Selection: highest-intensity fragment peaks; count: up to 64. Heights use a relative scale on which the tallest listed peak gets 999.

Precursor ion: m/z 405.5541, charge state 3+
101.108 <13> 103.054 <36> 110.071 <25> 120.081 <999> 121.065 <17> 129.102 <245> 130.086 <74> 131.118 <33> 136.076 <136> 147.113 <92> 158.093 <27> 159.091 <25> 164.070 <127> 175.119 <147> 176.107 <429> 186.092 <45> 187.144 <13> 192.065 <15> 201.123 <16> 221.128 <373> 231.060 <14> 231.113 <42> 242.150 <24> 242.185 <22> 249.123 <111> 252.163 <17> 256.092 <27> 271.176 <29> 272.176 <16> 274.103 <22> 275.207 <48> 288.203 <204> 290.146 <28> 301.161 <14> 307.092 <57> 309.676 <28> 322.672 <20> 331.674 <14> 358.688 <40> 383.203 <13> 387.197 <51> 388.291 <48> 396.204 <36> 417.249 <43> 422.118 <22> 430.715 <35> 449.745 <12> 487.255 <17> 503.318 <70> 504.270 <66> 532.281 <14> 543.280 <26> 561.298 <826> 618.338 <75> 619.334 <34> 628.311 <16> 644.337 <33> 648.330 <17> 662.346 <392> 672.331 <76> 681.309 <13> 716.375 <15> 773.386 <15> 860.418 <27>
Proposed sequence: LQLSGPSDNKR (confidence 0.90)
PTMs: none; Calculated mass: 1213.6415 Da; Mass error: -0.8 ppm; Intensity explained: 7%; From protein: Protein FAM171A2 (Fam171a2, A2A699); Location: 354-364; Stretches of unproven order: L1-Q2, P6-S7, D8-K10
What each peak is:
175.119  y1
532.281  y4
716.375  y6
358.688  y6++
773.386  y7
387.197  y7++
860.418  y8
430.715  y8++
487.255  y9++
242.150  b2
158.093  y1-NH3
101.108  immonium K

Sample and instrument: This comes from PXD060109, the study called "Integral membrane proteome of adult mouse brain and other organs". organism=Mus musculus. Sample conditions: genotype: wild type; material: forebrain; extract: integral membrane fraction (carbonate-extracted); time: adult. Proteins were proteolysed with trypsin.